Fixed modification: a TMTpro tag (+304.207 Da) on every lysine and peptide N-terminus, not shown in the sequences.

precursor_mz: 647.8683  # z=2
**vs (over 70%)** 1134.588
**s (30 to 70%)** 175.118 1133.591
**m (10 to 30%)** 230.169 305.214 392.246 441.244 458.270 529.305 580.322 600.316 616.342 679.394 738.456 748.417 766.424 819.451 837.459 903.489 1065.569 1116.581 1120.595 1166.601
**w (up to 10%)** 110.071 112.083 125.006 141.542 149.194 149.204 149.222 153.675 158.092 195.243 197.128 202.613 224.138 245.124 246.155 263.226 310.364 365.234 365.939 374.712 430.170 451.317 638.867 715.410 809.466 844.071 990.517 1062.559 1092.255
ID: SSTVSAPVSR
Estimated confidence: secure, 99%
Alternative assignments: nothing close
Molecular formula: C48[13C]7H96N14[15N]2O19 | Share of listed intensity explained: 44% | Bond coverage: 6 of 9 | Organism: Mus musculus | Precursor neutral mass: 1293.722 Da | Order taken from the database: S2-T3, P7-S9
Matched peaks: 158.092 -> y1-NH3, 175.118 -> y1, 245.124 -> y2-NH3, 305.214 -> intact tag, 392.246 -> b1, 441.244 -> y4-NH3, 458.270 -> y4, 529.305 -> y5, 580.322 -> b3, 616.342 -> y6, 638.867 -> p-H2O++, 679.394 -> b4, 715.410 -> y7, 748.417 -> b5-H2O, 766.424 -> b5, 809.466 -> a6, 819.451 -> b6-H2O, 837.459 -> b6, 903.489 -> y9, 1120.595 -> b9

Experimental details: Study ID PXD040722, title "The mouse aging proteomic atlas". Sample organism: Mus musculus. Sample conditions: strain: C57BL/6J; genotype: wild type; mixed in run: ages 6, 15, 24 and 30 months. The digesting enzyme was trypsin. Measured on Orbitrap Fusion Lumos.